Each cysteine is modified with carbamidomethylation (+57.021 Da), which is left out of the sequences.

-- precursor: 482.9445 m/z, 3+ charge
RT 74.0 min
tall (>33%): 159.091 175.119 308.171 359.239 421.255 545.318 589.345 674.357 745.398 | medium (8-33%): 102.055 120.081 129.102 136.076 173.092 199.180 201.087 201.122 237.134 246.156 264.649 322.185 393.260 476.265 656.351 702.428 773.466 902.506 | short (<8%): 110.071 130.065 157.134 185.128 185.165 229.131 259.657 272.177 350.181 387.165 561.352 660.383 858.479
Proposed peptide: VHAIPAIAEWIAR
Confidence: confident
Share of listed intensity explained: 89%
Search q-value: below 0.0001
Measured neutral mass: 1445.812 Da
Fragment ions: y4 at 545.32; b6 at 589.35; y6 at 745.40; b4 at 421.26; y5 at 674.36; b3 at 308.17; immonium W at 159.09; y3 at 359.24; y1 at 175.12; y2 at 246.16; b7 at 702.43; b2 at 237.13; int AE at 201.09; int AE-CO at 173.09; a4 at 393.26; y4-NH3^2 at 264.65; immonium E at 102.06; b8 at 773.47; y5-H2O at 656.35; int HAI at 322.19; b9 at 902.51; immonium H at 110.07; int AI at 185.13; y2-NH3 at 229.13; a6 at 561.35; y7 at 858.48; b5^2 at 259.66; int AEW at 387.17; int AI-CO at 157.13

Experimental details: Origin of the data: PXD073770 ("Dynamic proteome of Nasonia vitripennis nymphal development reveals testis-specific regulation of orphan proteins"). Derived from Nasonia vitripennis. The peptides come from proteins digested with trypsin. MS instrument: Q Exactive HF.